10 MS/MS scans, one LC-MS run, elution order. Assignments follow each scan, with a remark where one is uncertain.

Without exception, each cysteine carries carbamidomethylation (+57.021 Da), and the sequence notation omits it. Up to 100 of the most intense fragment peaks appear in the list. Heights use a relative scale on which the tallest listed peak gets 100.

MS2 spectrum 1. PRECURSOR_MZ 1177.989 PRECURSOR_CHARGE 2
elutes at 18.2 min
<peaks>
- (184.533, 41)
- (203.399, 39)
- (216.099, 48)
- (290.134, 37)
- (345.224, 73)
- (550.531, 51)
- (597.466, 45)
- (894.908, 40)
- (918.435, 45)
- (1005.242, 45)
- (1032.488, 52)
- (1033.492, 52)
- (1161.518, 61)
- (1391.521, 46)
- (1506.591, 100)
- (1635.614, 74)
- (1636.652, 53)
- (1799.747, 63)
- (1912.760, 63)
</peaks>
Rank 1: LNNTNYEDDDENNENSEGIR
Match confidence: 0.90
Other candidates: none
Formula: C92H139N29O44 | Stretches of unproven order: L1-T4, N5-Y6, N13-E17, G18-R20
Assignments: {"216.10": "int(NT)", "345.22": "y3", "918.44": "y8", "1032.49": "y9", "1033.49": "y9 iso1", "1161.52": "y10", "1506.59": "y13", "1635.61": "y14", "1912.76": "y16"}

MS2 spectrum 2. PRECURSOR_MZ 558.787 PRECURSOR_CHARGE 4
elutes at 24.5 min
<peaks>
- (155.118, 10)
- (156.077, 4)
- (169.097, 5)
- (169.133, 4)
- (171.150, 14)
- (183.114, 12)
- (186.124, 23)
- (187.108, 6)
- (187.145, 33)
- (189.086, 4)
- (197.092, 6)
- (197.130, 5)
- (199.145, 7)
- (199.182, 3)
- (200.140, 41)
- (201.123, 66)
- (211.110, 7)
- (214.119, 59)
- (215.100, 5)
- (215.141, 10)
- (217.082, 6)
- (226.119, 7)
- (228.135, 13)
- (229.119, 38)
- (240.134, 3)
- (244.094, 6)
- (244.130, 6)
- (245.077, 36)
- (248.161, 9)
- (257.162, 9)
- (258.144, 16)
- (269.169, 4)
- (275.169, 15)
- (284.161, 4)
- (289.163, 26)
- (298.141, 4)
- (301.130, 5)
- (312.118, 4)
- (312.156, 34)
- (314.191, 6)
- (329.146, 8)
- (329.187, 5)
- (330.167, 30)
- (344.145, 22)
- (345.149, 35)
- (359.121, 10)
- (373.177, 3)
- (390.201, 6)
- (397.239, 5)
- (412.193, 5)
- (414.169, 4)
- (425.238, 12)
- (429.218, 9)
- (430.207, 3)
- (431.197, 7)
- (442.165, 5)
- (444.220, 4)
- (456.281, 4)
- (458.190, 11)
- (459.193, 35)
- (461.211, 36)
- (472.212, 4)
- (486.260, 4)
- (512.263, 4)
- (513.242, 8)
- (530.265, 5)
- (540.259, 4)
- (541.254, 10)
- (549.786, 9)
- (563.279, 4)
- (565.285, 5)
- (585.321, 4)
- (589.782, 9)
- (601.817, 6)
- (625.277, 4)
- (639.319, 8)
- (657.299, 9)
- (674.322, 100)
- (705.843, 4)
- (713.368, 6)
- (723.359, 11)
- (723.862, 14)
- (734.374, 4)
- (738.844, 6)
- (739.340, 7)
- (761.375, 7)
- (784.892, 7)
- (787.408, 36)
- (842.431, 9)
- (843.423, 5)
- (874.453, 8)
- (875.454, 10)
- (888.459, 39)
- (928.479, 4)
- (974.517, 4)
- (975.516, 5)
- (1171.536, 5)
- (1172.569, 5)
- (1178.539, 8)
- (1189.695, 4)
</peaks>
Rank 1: KDVIEQEIVSEEVNEKDTK
Match confidence: 0.90
Other candidates: none
Formula: C94H158N24O38 | Stretches of unproven order: K1-D2, V3-I4, Q6-E7, S10-V13, N14-D17, T18-K19
Assignments: {"226.12": "b2-H2O", "244.13": "b2", "248.16": "y2", "284.16": "b5-H2O^2", "456.28": "b4", "585.32": "b5", "589.78": "y10^2", "639.32": "y11^2", "734.37": "y6", "842.43": "b7", "1178.54": "y10"}

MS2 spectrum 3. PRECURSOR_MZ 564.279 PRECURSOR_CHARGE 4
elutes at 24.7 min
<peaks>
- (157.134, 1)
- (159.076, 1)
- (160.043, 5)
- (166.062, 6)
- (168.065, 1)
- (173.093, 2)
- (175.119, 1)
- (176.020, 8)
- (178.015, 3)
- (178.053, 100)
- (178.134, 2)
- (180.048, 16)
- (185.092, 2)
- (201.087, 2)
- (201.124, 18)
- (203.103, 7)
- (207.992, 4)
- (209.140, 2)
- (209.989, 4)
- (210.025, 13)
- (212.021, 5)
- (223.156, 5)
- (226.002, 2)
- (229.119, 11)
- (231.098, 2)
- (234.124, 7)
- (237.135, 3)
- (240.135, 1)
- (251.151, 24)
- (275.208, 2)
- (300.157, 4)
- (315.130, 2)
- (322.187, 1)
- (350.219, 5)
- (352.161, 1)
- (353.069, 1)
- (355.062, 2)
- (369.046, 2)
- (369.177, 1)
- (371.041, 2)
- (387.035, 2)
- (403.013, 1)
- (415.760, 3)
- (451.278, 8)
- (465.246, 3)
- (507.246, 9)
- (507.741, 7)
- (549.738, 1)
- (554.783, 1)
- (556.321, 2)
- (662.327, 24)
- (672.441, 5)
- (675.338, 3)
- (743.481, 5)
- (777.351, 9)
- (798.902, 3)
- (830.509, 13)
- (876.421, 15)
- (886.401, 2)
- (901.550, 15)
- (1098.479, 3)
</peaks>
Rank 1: TEAENIKIEKPDFDAYNEK
Match confidence: 0.60
Other candidates: none
Assignments: {"203.10": "a2", "231.10": "b2", "549.74": "y9^2", "675.34": "y17^3", "798.90": "y13^2", "886.40": "y7", "1098.48": "y9"}
Further peaks fit a co-eluting peptide: LHVDPENFR (2+, m/z 563.79): y1 175.12, b2 251.15, y2 322.19, b3 350.22, b4 465.25, y5 662.33, y6 777.35, y7 876.42

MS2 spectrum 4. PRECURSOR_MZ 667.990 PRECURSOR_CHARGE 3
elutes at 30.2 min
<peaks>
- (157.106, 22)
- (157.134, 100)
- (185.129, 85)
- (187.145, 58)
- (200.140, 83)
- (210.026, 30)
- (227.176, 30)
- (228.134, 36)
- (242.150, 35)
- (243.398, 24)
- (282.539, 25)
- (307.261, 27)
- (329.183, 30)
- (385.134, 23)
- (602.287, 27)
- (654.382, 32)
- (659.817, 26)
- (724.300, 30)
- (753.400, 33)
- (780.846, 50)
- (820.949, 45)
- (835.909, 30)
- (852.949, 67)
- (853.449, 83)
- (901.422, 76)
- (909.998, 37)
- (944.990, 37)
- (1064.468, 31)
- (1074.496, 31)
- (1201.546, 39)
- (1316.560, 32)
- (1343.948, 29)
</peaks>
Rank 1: LTNIIMDHYNNTFYSR
Match confidence: 0.90
Other candidates: none
Formula: C89H132N24O27S | Stretches of unproven order: L1-N3, N10-R16
Assignments: {"157.11": "y1-H2O", "187.15": "a2", "329.18": "b3", "724.30": "y11^2", "780.85": "y12^2", "901.42": "y7", "1064.47": "y8", "1201.55": "y9", "1316.56": "y10"}

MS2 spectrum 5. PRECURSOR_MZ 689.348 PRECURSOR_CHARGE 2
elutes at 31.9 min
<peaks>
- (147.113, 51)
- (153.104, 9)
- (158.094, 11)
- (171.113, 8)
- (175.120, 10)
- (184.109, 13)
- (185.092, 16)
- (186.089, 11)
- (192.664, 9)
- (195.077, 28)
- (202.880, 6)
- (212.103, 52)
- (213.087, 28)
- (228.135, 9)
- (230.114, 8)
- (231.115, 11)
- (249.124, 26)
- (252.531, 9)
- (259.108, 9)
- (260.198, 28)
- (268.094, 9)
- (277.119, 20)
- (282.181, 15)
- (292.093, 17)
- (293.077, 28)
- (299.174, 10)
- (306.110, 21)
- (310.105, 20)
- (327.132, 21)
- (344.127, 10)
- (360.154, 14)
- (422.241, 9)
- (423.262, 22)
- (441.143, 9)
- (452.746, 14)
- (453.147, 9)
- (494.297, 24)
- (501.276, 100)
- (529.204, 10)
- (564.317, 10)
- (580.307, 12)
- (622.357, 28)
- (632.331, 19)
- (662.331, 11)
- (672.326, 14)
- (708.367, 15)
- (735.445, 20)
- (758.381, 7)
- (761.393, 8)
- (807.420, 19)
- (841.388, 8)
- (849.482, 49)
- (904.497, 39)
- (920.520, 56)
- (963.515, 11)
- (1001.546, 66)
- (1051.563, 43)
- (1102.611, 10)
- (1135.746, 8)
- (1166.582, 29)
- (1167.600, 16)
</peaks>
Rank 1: NPDMANIQAYLK
Match confidence: 0.99
Other candidates: none
Formula: C60H96N16O19S | Stretches of unproven order: none
Assignments: {"147.11": "y1", "158.09": "int(AN-CO)", "184.11": "a2", "185.09": "int(PD-CO)", "186.09": "int(AN)", "195.08": "b2-NH3", "212.10": "b2", "213.09": "int(PD)", "228.14": "int(NI)", "260.20": "y2", "299.17": "int(ANI)", "310.11": "b3-NH3", "327.13": "b3", "344.13": "int(PDM)", "423.26": "y3", "441.14": "b4-NH3", "494.30": "y4", "529.20": "b5", "622.36": "y5", "632.33": "y11^2", "735.45": "y6", "849.48": "y7", "920.52": "y8", "1051.56": "y9", "1166.58": "y10"}

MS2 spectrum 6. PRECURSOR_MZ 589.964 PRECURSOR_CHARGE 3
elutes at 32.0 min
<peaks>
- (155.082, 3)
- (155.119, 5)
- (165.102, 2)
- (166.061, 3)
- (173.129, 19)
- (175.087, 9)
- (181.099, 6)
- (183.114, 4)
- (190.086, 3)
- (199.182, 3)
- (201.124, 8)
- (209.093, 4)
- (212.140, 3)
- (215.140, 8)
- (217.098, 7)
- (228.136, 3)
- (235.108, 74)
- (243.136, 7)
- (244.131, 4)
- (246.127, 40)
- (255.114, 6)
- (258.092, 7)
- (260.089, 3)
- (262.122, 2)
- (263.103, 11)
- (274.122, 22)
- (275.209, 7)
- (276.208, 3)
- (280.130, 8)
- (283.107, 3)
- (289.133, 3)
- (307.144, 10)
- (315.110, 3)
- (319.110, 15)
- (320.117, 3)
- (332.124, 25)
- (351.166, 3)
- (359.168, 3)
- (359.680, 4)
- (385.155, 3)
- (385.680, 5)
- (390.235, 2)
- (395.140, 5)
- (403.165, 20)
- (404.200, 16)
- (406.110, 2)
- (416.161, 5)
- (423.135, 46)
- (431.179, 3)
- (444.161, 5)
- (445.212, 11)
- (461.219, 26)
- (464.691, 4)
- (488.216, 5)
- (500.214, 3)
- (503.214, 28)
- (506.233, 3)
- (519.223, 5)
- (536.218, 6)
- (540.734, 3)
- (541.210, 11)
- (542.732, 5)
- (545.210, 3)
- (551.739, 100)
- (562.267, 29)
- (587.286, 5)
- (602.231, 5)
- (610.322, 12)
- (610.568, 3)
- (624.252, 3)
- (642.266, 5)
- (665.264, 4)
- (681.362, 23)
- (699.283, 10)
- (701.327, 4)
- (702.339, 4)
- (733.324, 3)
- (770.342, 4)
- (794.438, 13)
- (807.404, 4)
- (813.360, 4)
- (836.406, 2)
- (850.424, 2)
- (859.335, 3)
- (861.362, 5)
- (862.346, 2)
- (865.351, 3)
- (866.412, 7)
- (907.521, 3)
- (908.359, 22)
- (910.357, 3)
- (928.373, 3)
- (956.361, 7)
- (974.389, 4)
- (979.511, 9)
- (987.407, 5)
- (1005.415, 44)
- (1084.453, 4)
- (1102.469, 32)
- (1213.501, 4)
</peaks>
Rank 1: NPFEVNCLIAGYDKK
Match confidence: 0.90
Other candidates: none
Formula: C79H122N20O24S | Stretches of unproven order: N1-F3, G11-Y12
Assignments: {"275.21": "y2", "359.17": "b3", "390.24": "y3", "488.22": "b4", "587.29": "b5", "610.32": "y5", "681.36": "y6", "701.33": "b6", "794.44": "y7", "861.36": "b7", "907.52": "y8"}

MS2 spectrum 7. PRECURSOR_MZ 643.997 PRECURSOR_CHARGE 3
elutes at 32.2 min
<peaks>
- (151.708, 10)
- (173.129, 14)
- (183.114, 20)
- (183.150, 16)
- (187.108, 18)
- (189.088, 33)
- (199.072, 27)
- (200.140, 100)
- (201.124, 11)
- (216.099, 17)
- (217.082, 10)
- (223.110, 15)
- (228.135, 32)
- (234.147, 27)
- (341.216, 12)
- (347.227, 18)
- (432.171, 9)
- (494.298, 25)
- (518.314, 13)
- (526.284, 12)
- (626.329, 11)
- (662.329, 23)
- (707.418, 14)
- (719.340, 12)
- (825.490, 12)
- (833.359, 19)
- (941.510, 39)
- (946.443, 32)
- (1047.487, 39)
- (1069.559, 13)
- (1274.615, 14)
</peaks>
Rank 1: NLIDVTNLTLNTCSHSK
Match confidence: 0.90
Other candidates: none
Formula: C80H136N24O29S | Stretches of unproven order: N1-L2, D4-T6, N7-L8, N11-H15, S16-K17
Assignments: {"173.13": "int(VT-CO)", "183.11": "int(VT-H2O)", "200.14": "a2", "201.12": "int(VT)", "216.10": "int(TN)", "228.14": "b2", "234.15": "y2", "341.22": "b3", "833.36": "y7", "946.44": "y8", "1047.49": "y9", "1274.62": "y11"}
Further peaks fit a co-eluting peptide: DTQSFNVFLSK (2+, m/z 643.33): b2 217.08, y3 347.23, b4 432.17, y4 494.30, y8 941.51

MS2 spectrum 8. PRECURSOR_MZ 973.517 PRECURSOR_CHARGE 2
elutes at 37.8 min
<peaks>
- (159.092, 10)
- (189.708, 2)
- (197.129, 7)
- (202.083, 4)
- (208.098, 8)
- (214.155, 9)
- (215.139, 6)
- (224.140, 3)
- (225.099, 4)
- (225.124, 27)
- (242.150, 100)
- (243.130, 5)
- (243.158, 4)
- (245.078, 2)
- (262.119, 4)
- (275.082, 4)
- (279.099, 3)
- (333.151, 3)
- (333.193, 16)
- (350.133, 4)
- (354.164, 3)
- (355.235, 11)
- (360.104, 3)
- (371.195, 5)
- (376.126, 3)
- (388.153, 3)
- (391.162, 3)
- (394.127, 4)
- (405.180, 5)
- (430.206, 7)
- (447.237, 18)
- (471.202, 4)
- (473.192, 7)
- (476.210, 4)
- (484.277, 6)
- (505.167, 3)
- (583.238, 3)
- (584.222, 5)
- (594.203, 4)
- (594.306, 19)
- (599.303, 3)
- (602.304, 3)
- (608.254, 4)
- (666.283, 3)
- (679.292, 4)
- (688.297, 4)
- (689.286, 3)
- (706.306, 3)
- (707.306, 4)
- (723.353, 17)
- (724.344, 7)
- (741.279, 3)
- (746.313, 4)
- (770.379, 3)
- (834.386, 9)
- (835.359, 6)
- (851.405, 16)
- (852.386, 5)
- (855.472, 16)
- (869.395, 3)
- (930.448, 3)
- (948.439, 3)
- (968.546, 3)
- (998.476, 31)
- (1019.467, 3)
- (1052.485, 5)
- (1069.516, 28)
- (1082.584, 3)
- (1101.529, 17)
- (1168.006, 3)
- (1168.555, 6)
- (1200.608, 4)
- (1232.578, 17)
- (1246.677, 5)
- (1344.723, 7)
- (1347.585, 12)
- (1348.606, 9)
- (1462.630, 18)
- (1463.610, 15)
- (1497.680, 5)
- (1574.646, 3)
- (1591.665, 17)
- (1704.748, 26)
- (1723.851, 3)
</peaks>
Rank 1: NCTLIVYNLPPQVTWK
Match confidence: 0.90
Other candidates: none
Formula: C90H140N22O24S | Stretches of unproven order: N1-C2, V6-Y7, P10-T14, W15-K16
Assignments: {"159.09": "imm. W", "275.08": "b2", "333.19": "y2", "376.13": "b3", "471.20": "b4-H2O", "602.30": "b5", "855.47": "y7", "968.55": "y8", "1082.58": "y9", "1344.72": "y11"}
Further peaks fit a co-eluting peptide: LQLEDDYAFQEFNWK (2+, m/z 973.46): b2 242.15, b3 355.24, y3 447.24, b4 484.28, y4 594.31, b5 599.30, y6 851.41, y7 998.48, y9 1232.58, y11 1462.63, y12 1591.67, y13 1704.75

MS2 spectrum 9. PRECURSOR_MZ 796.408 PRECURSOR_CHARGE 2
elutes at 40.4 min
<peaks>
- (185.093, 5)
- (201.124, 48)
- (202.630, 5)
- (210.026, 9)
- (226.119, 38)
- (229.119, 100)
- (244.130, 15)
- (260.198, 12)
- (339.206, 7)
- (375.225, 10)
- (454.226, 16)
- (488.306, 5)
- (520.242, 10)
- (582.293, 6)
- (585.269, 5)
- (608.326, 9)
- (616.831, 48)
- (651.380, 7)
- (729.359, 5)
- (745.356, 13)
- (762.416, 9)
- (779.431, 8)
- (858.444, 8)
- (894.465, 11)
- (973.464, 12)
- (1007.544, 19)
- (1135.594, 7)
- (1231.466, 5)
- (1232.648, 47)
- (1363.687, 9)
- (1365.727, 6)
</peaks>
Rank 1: VEMPQLDQYLDKL
Match confidence: 0.99
Other candidates: none
Formula: C71H114N16O23S | Stretches of unproven order: V1-E2, K12-L13
Assignments: {"201.12": "a2", "226.12": "int(PQ)", "229.12": "b2", "244.13": "int(DK)", "260.20": "y2", "375.23": "y3", "488.31": "y4", "520.24": "int(LDQY)", "582.29": "int(PQLDQ)", "585.27": "b5", "608.33": "y10-NH3^2", "616.83": "y10^2", "651.38": "y5", "745.36": "int(PQLDQY)", "762.42": "y6-NH3", "779.43": "y6", "894.47": "y7", "1007.54": "y8", "1135.59": "y9", "1232.65": "y10", "1363.69": "y11"}

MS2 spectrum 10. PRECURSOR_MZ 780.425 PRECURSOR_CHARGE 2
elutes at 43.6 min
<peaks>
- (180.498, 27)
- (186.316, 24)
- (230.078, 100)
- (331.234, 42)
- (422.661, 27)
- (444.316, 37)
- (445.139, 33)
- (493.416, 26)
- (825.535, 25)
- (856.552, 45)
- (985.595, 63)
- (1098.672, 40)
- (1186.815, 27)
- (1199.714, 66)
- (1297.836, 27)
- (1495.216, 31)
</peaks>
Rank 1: NDMTLEEGLLLALK
Match confidence: 0.99
Other candidates: none
Formula: C68H118N16O23S | Stretches of unproven order: N1-D2, E7-L10, A12-K14
Assignments: {"230.08": "b2", "331.23": "y3", "444.32": "y4", "445.14": "b4-NH3", "856.55": "y8", "985.60": "y9", "1098.67": "y10", "1199.71": "y11"}

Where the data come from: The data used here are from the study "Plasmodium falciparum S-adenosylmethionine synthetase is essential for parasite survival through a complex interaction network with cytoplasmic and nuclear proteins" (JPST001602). Experimental condition: organism: Plasmodium falciparum; strain: NF54; extract: streptavidin pull-down of biotinylated proteins; method: nanoLC-MS/MS Orbitrap Exploris 480 DDA positive mode. Protein cleavage by trypsin. Fragmented by HCD.